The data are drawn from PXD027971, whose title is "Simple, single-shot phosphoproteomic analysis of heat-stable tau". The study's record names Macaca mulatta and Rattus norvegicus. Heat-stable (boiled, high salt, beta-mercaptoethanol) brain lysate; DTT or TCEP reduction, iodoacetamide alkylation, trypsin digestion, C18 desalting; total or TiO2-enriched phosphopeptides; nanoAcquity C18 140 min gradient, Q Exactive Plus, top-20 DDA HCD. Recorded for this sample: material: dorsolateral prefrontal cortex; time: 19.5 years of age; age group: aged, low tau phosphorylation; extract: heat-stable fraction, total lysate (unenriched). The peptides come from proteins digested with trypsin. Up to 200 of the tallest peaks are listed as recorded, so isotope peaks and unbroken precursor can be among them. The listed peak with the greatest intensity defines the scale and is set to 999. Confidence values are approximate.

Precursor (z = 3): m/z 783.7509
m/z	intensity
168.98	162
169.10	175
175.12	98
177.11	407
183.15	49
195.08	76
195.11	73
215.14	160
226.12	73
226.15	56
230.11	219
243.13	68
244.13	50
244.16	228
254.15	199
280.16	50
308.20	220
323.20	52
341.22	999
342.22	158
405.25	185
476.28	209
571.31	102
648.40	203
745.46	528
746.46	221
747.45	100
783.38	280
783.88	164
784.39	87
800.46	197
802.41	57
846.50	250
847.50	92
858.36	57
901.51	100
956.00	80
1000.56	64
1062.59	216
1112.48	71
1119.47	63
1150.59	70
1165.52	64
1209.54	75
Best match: ASLPAPPLPGANNSSETPPPLPPK 0.90
Modifications: none
Monoisotopic mass: 2348.2376 Da
Error: -2.9 ppm
Bonds covered: 8 of 23
Organism: Macaca mulatta
Observed mass: 2348.231 Da
Stretches of unproven order: A1-L8, P9-G10, A11-S14, S15-E16, P19-L21, P23-K24
Peak annotations:
169.10 int. PA
195.11 int. PP
226.12 int. PGA
226.15 y2-H2O
244.16 y2
254.15 b3-H2O
308.20 int. PPL
323.20 y3-H2O
341.22 y3
342.22 y3 isotope
405.25 int. PPLP
476.28 int. PAPPL
648.40 y6
745.46 y7
746.46 y7 isotope
747.45 b8
846.50 y8
847.50 y8 isotope
901.51 b10
1062.59 y10